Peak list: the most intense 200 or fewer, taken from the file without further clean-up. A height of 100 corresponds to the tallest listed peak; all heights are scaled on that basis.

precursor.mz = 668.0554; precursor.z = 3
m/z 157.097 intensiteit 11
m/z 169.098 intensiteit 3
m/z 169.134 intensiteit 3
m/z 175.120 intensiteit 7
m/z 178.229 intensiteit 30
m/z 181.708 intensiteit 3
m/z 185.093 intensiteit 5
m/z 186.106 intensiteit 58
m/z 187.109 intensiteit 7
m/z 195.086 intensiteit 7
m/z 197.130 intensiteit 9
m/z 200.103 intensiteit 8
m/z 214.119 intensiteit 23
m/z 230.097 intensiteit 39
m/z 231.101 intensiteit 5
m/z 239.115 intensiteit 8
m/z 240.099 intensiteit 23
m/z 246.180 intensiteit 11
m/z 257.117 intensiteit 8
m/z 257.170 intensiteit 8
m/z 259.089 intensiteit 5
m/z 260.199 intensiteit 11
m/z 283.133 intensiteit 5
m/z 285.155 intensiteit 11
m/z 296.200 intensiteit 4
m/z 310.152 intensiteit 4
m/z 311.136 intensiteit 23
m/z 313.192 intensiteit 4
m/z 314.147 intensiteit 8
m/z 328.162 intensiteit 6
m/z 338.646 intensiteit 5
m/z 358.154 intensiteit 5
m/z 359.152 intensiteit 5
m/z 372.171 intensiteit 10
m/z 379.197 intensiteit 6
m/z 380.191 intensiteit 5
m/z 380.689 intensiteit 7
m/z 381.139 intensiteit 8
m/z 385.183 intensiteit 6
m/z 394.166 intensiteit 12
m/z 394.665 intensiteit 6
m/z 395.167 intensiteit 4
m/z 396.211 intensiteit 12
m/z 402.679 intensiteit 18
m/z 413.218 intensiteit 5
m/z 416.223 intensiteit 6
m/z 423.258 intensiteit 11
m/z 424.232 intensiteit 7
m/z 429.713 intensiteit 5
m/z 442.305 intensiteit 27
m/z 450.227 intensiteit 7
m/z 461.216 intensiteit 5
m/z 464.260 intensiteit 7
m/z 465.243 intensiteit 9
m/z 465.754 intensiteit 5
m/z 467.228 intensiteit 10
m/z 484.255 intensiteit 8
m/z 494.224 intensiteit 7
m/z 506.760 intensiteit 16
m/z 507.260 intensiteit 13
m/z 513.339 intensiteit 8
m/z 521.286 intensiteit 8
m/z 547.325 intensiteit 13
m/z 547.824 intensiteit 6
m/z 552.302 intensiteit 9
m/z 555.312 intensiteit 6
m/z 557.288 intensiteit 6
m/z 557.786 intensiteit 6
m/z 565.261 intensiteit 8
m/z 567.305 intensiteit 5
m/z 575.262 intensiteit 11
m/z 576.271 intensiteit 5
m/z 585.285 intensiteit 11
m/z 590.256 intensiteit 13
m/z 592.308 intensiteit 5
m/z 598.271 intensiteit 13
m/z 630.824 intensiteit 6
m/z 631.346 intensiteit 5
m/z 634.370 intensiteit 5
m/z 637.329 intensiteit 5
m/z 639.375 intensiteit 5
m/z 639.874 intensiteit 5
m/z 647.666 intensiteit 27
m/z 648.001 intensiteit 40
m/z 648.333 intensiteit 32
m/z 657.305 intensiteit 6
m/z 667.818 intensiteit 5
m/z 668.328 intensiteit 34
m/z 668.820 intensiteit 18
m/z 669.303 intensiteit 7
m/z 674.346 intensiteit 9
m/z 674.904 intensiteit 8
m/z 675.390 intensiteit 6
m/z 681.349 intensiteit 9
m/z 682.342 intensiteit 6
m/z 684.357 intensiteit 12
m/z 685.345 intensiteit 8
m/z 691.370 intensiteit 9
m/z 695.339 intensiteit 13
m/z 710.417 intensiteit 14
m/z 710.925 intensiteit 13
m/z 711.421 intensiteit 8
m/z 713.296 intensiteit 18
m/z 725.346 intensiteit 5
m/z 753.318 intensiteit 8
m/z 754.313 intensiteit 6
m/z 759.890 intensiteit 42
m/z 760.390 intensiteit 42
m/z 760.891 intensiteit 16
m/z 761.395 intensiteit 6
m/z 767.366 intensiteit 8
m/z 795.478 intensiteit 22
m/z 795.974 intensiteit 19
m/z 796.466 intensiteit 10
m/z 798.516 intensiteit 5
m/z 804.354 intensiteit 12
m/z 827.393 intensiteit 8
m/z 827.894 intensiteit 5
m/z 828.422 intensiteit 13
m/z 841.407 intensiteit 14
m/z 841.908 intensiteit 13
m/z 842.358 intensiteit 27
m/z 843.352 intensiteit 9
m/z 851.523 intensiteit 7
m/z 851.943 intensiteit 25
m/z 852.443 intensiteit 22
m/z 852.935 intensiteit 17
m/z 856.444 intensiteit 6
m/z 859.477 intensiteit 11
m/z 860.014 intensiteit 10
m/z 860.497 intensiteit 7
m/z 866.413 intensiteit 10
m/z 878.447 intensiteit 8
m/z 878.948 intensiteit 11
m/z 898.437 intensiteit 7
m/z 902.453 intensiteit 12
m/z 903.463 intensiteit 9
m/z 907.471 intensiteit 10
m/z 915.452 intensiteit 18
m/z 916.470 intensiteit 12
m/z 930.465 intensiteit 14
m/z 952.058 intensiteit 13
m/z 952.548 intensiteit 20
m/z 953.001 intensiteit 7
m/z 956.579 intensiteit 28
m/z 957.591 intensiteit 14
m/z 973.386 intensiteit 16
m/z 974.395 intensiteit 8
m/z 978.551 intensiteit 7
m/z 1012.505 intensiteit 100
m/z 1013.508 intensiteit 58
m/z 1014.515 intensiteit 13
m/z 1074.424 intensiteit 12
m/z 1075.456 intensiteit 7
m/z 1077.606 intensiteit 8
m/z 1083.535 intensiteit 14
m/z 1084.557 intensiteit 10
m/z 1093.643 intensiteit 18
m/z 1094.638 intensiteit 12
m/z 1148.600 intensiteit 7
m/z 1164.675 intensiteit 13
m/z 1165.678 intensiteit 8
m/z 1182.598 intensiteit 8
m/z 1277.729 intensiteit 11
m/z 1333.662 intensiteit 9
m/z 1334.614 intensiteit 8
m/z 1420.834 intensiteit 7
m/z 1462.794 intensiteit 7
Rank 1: VGGAQAVAALAHGTATIAPVVK
Confidence: 99%
Modifications: none | Molecular formula: C89H152N26O26 | Calculated mass: 2001.1371 Da | Error: +3.6 ppm | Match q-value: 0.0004 | Stretches of unproven order: A15-I17, P19-V20, V21-K22
Ion assignments: 157.097 b2, 214.119 b3, 246.180 y2, 257.170 y5^2, 285.155 b4, 413.218 b5, 442.305 y4, 467.228 b6-17, 484.255 b6, 513.339 y5, 547.325 y11^2, 547.824 y11^2 M+1, 552.302 b13^2, 637.329 b8-17, 639.375 y13^2, 639.874 y13^2 M+1, 674.904 y14^2, 710.417 y15^2, 710.925 y15^2 M+1, 711.421 y15^2 M+2, 795.478 y17^2, 795.974 y17^2 M+1, 798.516 y8, 952.058 y21^2, 956.579 y10, 1093.643 y11, 1094.638 y11 M+1, 1164.675 y12, 1165.678 y12 M+1
Likely co-fragmented peptide: GHYLNVTAATMEDMYER [z=3] - 175.120 y1, 195.086 b2, 358.154 b3, 598.271 y4, 713.296 y5, 1074.424 y8

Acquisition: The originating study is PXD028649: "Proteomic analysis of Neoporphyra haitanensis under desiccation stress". The origin of the sample is Pyropia haitanensis. Recorded for this sample: material: thalli; treatment: desiccation to 5% relative water content. The proteins were cleaved with trypsin. Peptides were fragmented with HCD and the spectra were recorded on Orbitrap Fusion Lumos.